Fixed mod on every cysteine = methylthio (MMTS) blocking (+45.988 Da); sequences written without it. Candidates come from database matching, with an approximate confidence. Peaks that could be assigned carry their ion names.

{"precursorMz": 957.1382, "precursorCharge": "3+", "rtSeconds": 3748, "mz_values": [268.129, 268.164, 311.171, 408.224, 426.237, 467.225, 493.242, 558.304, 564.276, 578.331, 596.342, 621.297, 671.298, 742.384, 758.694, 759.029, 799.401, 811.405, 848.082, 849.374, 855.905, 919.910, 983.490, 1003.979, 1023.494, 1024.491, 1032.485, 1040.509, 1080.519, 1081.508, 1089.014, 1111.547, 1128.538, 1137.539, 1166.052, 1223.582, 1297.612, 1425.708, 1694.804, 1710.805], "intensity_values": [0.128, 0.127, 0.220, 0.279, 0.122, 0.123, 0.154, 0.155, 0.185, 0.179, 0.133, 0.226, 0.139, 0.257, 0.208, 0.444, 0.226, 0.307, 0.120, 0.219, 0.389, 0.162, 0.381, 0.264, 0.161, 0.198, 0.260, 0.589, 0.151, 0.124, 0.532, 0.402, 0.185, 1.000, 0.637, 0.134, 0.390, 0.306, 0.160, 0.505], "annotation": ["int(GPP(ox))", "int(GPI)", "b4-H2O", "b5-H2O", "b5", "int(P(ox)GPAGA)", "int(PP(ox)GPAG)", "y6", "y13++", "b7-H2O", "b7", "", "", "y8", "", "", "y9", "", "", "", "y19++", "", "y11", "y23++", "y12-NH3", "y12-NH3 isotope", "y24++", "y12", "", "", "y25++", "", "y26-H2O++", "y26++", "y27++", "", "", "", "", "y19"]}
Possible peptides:
1. GLTGPIGPP(ox)GPAGAPGDKGESGPSGP(ox)AGPTGAR [outside chance]
Precursor neutral mass: 2868.393 Da

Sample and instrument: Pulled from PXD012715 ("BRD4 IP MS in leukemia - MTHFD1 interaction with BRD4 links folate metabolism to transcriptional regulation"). The sample derives from Homo sapiens. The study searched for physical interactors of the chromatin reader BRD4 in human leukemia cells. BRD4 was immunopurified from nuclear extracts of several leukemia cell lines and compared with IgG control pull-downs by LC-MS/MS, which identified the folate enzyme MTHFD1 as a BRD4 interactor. The sample: material: nuclear extract of leukemia cells; treatment: IgG control pull-down; extract: BRD4 immunopurification, on-bead digest. Protein digestion was performed with trypsin. Instrument: Q Exactive (fragmentation by HCD).